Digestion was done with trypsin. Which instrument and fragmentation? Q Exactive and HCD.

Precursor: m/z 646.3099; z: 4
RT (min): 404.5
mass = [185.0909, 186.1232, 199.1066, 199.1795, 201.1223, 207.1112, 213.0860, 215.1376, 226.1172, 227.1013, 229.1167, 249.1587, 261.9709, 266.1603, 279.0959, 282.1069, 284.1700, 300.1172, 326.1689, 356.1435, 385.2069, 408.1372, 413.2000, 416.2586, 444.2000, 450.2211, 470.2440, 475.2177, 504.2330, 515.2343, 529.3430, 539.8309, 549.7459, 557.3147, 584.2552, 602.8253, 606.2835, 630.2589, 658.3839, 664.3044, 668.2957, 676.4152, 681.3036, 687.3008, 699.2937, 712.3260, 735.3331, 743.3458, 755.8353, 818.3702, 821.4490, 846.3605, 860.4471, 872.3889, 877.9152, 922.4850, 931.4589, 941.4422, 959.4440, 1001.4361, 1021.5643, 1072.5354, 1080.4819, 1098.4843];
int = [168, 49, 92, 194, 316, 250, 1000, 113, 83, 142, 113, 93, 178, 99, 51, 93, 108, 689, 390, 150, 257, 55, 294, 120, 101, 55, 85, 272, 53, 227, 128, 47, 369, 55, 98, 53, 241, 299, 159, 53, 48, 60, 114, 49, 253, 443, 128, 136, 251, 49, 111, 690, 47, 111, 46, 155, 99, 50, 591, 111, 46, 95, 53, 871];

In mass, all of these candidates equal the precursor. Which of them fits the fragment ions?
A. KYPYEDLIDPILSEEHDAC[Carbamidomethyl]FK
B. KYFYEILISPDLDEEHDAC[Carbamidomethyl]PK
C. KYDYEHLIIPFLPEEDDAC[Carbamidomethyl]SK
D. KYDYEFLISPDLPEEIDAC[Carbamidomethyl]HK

Best fit: D
Ion matches (b and y): 0 for A, 0 for B, 2 for C and 18 for D.

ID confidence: 99%
Interpreted peaks: 284.1700 -> y2; 444.2000 -> y3; 515.2343 -> y4; 630.2589 -> y5; 743.3458 -> y6; 872.3889 -> y7; 1001.4361 -> y8; 1098.4843 -> y9; 549.7459 -> y9++; 606.2835 -> y10++; 712.3260 -> y12++; 475.2177 -> y12+++; 755.8353 -> y13++; 504.2330 -> y13+++; 699.2937 -> b5; 846.3605 -> b6; 959.4440 -> b7; 1072.5354 -> b8; 266.1603 -> y2-H2O; 1080.4819 -> y9-H2O; 941.4422 -> b7-H2O; 818.3702 -> a6; 185.0909 -> int SP; 199.1066 -> int PE-CO; 201.1223 -> int IS; 213.0860 -> int PD; 227.1013 -> int PE; 229.1167 -> int DL; 279.0959 -> int YD; 282.1069 -> int SPD-H2O; 300.1172 -> int SPD; 326.1689 -> int PDL; 356.1435 -> int PEE; 408.1372 -> int DYE; 413.2000 -> int ISPD; 584.2552 -> int PEEID; 681.3036 -> int PDLPEE